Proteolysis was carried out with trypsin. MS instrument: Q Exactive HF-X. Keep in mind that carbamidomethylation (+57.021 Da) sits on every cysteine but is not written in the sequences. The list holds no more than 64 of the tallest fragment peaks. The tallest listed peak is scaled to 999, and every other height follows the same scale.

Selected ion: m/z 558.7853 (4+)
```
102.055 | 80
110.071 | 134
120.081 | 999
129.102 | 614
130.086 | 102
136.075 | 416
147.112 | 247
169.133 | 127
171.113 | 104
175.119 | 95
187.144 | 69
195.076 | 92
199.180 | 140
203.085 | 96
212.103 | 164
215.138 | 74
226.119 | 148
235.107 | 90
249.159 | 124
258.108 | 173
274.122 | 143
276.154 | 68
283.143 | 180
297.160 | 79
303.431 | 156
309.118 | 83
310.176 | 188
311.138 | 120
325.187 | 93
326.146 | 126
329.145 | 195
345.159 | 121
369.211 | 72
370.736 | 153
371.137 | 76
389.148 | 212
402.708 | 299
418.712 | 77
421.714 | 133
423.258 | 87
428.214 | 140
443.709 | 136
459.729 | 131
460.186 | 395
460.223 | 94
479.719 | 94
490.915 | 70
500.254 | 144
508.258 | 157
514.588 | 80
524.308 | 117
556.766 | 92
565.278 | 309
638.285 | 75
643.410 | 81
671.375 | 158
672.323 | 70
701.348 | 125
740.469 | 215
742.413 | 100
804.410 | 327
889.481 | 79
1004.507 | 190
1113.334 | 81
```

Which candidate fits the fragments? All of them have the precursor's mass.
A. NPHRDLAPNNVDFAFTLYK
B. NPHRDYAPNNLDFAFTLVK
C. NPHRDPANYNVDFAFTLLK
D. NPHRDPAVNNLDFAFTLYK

Best fit: A
b and y ions matched in the spectrum: 14 for A, 2 for B, 3 for C and 10 for D.

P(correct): 99%
Peak labels:
- 110.071: Imm-H
- 120.081: Imm-F
- 129.102: y1-H2O
- 130.086: y1-NH3
- 136.075: Imm-Y
- 147.112: y1
- 187.144: internal-TL-CO
- 195.076: b2-NH3
- 212.103: b2
- 215.138: internal-TL
- 310.176: y2
- 326.146: internal-PNN
- 329.145: internal-NVD
- 402.708: b7(2+)
- 423.258: y3
- 508.258: b9(2+)
- 524.308: y4
- 556.766: b10-NH3(2+)
- 565.278: b10(2+)
- 671.375: y5
- 672.323: b12(2+)
- 742.413: y6
- 804.410: b7
- 889.481: y7
- 1004.507: y8